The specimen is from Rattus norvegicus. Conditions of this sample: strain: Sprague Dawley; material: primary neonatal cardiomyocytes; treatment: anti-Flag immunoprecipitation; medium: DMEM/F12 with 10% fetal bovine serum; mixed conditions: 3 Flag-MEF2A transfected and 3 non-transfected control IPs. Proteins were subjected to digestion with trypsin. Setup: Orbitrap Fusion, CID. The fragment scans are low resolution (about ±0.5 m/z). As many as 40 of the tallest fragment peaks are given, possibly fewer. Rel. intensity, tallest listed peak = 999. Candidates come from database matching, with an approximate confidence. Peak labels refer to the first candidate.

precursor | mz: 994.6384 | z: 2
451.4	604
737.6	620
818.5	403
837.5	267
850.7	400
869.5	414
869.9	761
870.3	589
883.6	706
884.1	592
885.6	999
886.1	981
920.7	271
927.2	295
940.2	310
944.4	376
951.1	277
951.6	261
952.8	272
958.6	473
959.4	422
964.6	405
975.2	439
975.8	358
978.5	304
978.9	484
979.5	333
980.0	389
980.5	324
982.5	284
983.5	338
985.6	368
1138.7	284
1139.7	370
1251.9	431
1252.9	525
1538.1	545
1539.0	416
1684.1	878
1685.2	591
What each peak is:
451.4  y1
920.7  y6
1138.7  y8
1251.9  y9
737.6  b1
850.7  b2
1139.7  b5
1252.9  b6
1538.1  b9
985.6  parent-H2O 2+
1539.0  b9 13C
Rank 1: (+304.21)-K(+304.21)IAFAITAIK(+304.21)
Match probability: 99%
Modified residues: an iTRAQ 8-plex tag on the N-terminus, an iTRAQ 8-plex tag on K1 and an iTRAQ 8-plex tag on K10
Formula: C73[13C]21H162N21[15N]3O21
Precursor error: -17.1 ppm